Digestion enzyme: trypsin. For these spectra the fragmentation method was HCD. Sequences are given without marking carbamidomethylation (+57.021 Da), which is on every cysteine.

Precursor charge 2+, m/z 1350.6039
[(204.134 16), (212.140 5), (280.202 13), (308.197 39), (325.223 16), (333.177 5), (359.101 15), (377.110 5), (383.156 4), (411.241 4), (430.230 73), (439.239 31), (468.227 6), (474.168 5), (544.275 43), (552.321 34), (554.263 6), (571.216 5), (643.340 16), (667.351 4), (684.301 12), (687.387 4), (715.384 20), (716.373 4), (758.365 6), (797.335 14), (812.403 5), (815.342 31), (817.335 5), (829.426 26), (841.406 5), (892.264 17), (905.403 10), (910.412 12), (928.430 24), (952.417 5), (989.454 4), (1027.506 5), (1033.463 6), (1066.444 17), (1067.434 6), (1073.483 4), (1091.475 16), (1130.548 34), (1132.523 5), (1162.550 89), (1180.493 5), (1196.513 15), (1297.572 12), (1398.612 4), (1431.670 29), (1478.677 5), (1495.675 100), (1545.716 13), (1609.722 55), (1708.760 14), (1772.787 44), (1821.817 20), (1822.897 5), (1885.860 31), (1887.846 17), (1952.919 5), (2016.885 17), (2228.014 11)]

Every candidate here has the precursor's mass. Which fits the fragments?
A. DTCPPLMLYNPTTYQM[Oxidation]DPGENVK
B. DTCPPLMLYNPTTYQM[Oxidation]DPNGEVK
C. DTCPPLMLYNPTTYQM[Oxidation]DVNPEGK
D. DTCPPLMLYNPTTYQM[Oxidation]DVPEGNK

Result: C, DTCPPLMLYNPTTYQM[Oxidation]DVNPEGK. Matched b and y ions stand at 20 for A, 20 for B, 24 for C and 21 for D.

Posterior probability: 99%
Matched peaks: 204.134 = y2, 333.177 = y3, 430.230 = y4, 544.275 = y5, 643.340 = y6, 758.365 = y7, 905.403 = y8, 1033.463 = y9, 1196.513 = y10, 1297.572 = y11, 1398.612 = y12, 1495.675 = y13, 1609.722 = y14, 1772.787 = y15, 1885.860 = y16, 2016.885 = y17, 1162.550 = y20(2+), 377.110 = b3, 474.168 = b4, 571.216 = b5, 684.301 = b6, 815.342 = b7, 928.430 = b8, 1091.475 = b9, 841.406 = y8-CH4SO, 1132.523 = y10-CH4SO, 1431.670 = y13-CH4SO, 1545.716 = y14-CH4SO, 1130.548 = y20-CH4SO(2+), 359.101 = b3-H2O, 797.335 = b7-H2O, 910.412 = b8-H2O, 1073.483 = b9-H2O, 308.197 = internal PPL, 439.239 = internal PPLM, 468.227 = internal CPPL, 552.321 = internal PPLML, 715.384 = internal PPLMLY